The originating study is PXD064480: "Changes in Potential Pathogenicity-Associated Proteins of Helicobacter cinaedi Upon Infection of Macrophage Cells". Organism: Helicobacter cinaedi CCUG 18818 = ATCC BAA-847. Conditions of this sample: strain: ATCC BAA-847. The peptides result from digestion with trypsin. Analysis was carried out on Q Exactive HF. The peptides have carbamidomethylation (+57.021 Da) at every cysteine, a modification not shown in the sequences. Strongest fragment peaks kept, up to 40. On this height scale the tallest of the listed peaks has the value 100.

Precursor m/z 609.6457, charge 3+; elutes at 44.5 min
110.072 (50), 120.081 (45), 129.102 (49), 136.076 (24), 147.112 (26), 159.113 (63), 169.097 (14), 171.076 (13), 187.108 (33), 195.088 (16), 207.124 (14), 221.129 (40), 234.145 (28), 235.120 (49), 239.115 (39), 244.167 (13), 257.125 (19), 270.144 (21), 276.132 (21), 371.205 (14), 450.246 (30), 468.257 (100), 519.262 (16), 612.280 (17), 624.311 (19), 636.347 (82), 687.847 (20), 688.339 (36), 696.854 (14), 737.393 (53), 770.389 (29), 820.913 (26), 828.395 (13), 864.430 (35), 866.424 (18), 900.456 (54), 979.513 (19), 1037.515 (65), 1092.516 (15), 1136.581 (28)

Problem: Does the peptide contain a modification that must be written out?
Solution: Modifications to report: none.

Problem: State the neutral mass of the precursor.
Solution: First m/z − 1.00728, then × 3: 1825.915 Da.

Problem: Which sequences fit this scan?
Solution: VSTFQQVHYTPAPHSK
Chance of being right: 99%
Other possibilities: none close

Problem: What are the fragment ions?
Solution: y_1 = 147.112, y_2 = 234.145, y_3 = 371.205, y_4 = 468.257, y_6 = 636.347, y_7 = 737.393, y_8 = 900.456, y_9 = 1037.515, y_9++ = 519.262, y_10 = 1136.581, y_12++ = 696.854, y_13++ = 770.389, y_14++ = 820.913, y_15++ = 864.430, b_2 = 187.108, y_1-H2O = 129.102, y_4-H2O = 450.246, y_11-NH3++ = 624.311, y_12-H2O++ = 687.847, y_12-NH3++ = 688.339, b_2-H2O = 169.097, b_3-H2O = 270.144, a_2 = 159.113, PH-CO internal = 207.124, PH internal = 235.120, QQ internal = 257.125, FQ internal = 276.132, immonium H = 110.072, immonium F = 120.081, immonium Y = 136.076

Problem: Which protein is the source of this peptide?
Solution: SH3b domain-containing protein (HCBAA847_0417, A0AAI8QGE8), residues 451 to 466 (not unique: other genes encoding it, 1).